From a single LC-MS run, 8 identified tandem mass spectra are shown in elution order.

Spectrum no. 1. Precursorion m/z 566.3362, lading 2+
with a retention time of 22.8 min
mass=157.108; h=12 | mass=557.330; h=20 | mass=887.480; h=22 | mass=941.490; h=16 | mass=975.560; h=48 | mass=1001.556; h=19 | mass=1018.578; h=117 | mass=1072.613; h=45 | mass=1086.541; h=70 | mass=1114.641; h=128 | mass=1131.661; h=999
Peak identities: 975.560 y8 | 887.480 b7 | 557.330 p-H2O++ | 1131.661 p
Matches: {"RPYEKGRLI": 0.90}
PTMs: none; Bond coverage: 2 of 8; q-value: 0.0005; Species: Homo sapiens; Order taken from the database: P2-R7

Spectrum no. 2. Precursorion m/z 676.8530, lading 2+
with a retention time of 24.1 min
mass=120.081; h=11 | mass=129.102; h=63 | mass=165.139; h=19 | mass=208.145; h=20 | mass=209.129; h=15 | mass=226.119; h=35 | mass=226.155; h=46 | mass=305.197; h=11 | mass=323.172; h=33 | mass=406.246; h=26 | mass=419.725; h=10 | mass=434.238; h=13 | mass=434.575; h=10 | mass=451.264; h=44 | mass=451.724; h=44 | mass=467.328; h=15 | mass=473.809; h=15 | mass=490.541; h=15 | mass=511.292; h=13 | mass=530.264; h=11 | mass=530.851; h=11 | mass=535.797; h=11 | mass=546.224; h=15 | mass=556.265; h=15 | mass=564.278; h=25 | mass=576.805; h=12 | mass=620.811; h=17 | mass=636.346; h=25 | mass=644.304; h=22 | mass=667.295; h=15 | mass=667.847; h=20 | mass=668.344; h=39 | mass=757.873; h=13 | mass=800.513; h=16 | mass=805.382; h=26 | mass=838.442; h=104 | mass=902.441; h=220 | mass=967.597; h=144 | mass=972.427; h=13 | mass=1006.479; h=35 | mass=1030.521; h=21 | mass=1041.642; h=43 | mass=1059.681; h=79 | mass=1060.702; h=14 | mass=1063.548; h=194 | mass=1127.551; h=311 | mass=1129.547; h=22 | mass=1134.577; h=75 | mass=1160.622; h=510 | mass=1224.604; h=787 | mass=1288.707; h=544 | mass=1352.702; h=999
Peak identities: 805.382 y7 | 902.441 y8 +P | 451.724 y8++ | 1127.551 y10 +PQ | 564.278 y10++ | 1224.604 y11 +P | 226.155 b2 +KP | 451.264 b4 +PQ | 1134.577 b10 | 838.442 y8-CH4SO | 419.725 y8-CH4SO++ | 1063.548 y10-CH4SO | 208.145 b2-H2O | 209.129 b2-NH3 | 305.197 b3-H2O | 434.238 b4-NH3 | 667.847 p-H2O++ | 668.344 p-NH3++ | 1352.702 p | 323.172 internal-PPQ
Matches: {"KPPQPPARM(ox)DSL": 0.90}
PTMs: oxidation on M9; Bond coverage: 5 of 11; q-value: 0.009; Species: Homo sapiens; Order taken from the database: P3-Q4, P6-D10, S11-L12

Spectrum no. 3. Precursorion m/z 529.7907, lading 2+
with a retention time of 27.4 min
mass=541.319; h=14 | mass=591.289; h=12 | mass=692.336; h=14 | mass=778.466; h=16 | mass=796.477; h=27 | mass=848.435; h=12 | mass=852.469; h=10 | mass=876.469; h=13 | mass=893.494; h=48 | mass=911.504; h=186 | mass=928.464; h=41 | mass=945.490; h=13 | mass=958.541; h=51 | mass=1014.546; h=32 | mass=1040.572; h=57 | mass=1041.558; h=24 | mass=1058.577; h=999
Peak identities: 591.289 y5 | 692.336 y6 +T | 848.435 y7 +R | 945.490 y8 +P | 778.466 b7 | 893.494 b8 +D | 928.464 y8-NH3 | 876.469 b8-NH3 | 1058.577 p
Matches: {"LPRTPGRDF": 0.90}
PTMs: none; Bond coverage: 6 of 8; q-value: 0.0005; Species: Homo sapiens; Order taken from the database: P5-R7

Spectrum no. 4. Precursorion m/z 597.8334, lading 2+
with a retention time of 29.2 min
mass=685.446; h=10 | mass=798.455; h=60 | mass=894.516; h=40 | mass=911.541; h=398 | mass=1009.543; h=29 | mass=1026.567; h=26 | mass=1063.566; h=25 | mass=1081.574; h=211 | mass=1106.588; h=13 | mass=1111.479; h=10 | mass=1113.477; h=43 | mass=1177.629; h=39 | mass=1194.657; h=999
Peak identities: 685.446 y5 | 911.541 y7 +PE | 1026.567 y8 +D | 1063.566 b9 | 894.516 y7-NH3 | 1009.543 y8-NH3 | 1106.588 y9-NH3 | 1194.657 p
Matches: {"APDPERIQRL": 0.90}
PTMs: none; Bond coverage: 4 of 9; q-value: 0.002; Species: Homo sapiens; Order taken from the database: A1-P2, P4-E5, R6-R9

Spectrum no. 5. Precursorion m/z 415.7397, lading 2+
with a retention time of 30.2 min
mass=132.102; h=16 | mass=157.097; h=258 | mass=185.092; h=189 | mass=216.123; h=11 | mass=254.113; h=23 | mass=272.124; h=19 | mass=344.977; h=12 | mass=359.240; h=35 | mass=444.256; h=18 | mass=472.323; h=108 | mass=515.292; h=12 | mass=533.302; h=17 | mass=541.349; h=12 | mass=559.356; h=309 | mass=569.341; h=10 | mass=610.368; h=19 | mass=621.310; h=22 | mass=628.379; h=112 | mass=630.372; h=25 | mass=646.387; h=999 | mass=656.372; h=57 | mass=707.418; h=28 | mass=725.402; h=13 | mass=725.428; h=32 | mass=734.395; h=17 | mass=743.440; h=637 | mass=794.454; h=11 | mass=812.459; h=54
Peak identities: 132.102 y1 +L | 359.240 y3 +RA | 472.323 y4 +L | 559.356 y5 +S | 646.387 y6 +S | 743.440 y7 +P | 185.092 b2 +SP | 272.124 b3 +S | 541.349 y5-H2O | 628.379 y6-H2O | 725.428 y7-H2O | 254.113 b3-H2O | 157.097 a2 | 444.256 internal-SSLR
Matches: {"SPSSLRAL": 0.98}
PTMs: none; Bond coverage: 6 of 7; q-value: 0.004; Species: Homo sapiens; Order taken from the database: R6-A7

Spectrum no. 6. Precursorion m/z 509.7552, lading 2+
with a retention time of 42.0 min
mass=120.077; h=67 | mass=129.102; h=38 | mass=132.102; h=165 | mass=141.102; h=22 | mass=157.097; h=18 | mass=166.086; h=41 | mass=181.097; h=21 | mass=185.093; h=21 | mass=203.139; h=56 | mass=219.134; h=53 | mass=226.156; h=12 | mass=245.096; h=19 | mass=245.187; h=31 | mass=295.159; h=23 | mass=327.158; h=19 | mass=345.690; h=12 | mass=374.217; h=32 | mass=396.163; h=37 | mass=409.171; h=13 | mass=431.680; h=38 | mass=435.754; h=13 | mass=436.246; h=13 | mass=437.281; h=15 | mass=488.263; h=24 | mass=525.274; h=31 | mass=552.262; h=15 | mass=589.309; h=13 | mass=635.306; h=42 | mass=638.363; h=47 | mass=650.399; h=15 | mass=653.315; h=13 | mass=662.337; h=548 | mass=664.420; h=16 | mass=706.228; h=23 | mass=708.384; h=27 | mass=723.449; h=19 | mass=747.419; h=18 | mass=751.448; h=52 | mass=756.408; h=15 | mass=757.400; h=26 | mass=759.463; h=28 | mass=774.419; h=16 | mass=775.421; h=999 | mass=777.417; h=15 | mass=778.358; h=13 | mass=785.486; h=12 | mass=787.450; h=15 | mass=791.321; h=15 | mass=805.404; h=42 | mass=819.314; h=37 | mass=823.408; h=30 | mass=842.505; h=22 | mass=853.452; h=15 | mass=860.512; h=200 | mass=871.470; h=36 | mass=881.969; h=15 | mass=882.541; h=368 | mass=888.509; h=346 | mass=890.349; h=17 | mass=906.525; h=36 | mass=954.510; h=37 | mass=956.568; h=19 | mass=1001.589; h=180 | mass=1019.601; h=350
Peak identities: 132.102 y1 +L | 219.134 y2 +S | 774.419 y7 | 871.470 y8 +P | 245.096 b2 +M(ox)P | 552.262 b5 +AVH | 653.315 b6 +T | 327.158 b6++ | 756.408 y7-H2O | 853.452 y8-H2O | 181.097 b2-CH4SO | 488.263 b5-CH4SO | 589.309 b6-CH4SO | 635.306 b6-H2O | 823.408 b8-CH4SO
Matches: {"M(ox)PAVHTFSL": 0.90}
PTMs: oxidation on M1; Bond coverage: 6 of 8; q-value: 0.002; Species: Homo sapiens; Order taken from the database: A3-H5

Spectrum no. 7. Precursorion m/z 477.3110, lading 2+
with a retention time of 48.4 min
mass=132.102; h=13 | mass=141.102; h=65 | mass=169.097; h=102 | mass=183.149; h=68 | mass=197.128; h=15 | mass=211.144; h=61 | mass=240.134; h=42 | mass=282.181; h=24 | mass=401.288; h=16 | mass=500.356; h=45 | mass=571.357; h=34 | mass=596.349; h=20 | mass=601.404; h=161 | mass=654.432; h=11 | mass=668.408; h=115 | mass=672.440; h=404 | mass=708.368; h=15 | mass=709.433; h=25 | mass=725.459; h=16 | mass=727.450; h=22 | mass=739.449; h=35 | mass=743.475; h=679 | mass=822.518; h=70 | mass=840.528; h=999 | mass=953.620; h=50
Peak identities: 132.102 y1 +L | 401.288 y3 +RL | 500.356 y4 +V | 601.404 y5 +T | 672.440 y6 +A | 743.475 y7 +A | 840.528 y8 +P | 211.144 b2 +LP | 282.181 b3 +A | 709.433 b7 | 822.518 b8 +L | 654.432 y6-H2O | 725.459 y7-H2O | 183.149 a2 | 953.620 p | 141.102 internal-PA-CO | 169.097 internal-PA | 240.134 internal-PAA | 596.349 internal-PAATVR
Matches: {"LPAATVRLL": 0.99}
PTMs: none; Bond coverage: 8 of 8; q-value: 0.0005; Species: Homo sapiens; Order taken from the database: none

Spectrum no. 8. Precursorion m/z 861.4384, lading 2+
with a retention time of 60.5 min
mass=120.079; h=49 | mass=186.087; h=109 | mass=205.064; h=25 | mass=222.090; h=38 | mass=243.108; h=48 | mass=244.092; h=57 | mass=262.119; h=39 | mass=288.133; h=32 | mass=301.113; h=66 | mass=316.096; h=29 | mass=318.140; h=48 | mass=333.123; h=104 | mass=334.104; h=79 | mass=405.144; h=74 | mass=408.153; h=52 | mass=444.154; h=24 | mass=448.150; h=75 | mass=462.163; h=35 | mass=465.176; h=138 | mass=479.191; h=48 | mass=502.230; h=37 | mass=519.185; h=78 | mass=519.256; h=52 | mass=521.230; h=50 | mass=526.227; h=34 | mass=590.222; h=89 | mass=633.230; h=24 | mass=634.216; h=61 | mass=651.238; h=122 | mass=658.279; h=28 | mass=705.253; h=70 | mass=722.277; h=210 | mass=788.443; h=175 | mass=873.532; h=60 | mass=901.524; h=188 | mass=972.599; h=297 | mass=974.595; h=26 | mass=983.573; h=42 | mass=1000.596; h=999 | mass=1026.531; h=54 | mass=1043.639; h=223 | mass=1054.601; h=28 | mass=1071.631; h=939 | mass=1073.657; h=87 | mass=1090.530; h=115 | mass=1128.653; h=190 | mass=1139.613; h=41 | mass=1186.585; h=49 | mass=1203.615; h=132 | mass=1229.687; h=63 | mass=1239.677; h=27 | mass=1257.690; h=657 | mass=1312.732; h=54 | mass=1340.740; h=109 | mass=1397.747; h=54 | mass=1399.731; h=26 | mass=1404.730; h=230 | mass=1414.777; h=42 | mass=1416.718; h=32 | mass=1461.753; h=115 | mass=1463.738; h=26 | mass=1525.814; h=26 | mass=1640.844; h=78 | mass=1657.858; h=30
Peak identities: 318.140 y3 +GQN | 465.176 y4 +M(ox) | 651.238 y6 +GE | 722.277 y7 +A | 1090.530 y10 +RLV | 1203.615 y11 +I | 1416.718 y13 +NV | 519.256 b5 | 788.443 b7 +IR | 901.524 b8 +L | 1000.596 b9 +V | 1071.631 b10 +A | 1128.653 b11 +G | 1257.690 b12 +E | 1404.730 b13 +M(ox) | 1461.753 b14 +G | 243.108 y2-H2O | 244.092 y2-NH3 | 301.113 y3-NH3 | 448.150 y4-NH3 | 633.230 y6-H2O | 634.216 y6-NH3 | 658.279 y7-CH4SO | 705.253 y7-NH3 | 1026.531 y10-CH4SO | 1139.613 y11-CH4SO | 1186.585 y11-NH3 | 288.133 b3-H2O | 502.230 b5-NH3 | 983.573 b9-NH3 | 1054.601 b10-NH3 | 1239.677 b12-H2O | 1340.740 b13-CH4SO | 1397.747 b14-CH4SO | 1525.814 b15-CH4SO | 873.532 a8 | 972.599 a9 | 1043.639 a10 | 186.087 internal-GQ | 205.064 internal-M(ox)G | 262.119 internal-FN | 316.096 internal-GEM(ox)-H2O | 333.123 internal-M(ox)GQ | 334.104 internal-GEM(ox) | 405.144 internal-AGEM(ox) | 462.163 internal-EM(ox)GQ | 120.079 immonium F
Matches: {"GTFNVIRLVAGEM(ox)GQN": 0.99}
PTMs: oxidation on M13; Bond coverage: 11 of 15; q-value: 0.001; Species: Homo sapiens; Order taken from the database: G1-F3, N4-V5, Q15-N16

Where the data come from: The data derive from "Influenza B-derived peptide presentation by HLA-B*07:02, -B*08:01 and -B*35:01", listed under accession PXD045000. The sample was sourced from Homo sapiens. Conditions of this sample: strain: C1R.B*07:02; material: B-lymphoblastoid cells; genotype: transfected with HLA-B*07:02; treatment: uninfected; extract: HLA class I peptides immunopurified with W6/32 antibody; fraction: pool 3. The peptides were analyzed without enzymatic digestion. Data acquired on Q Exactive.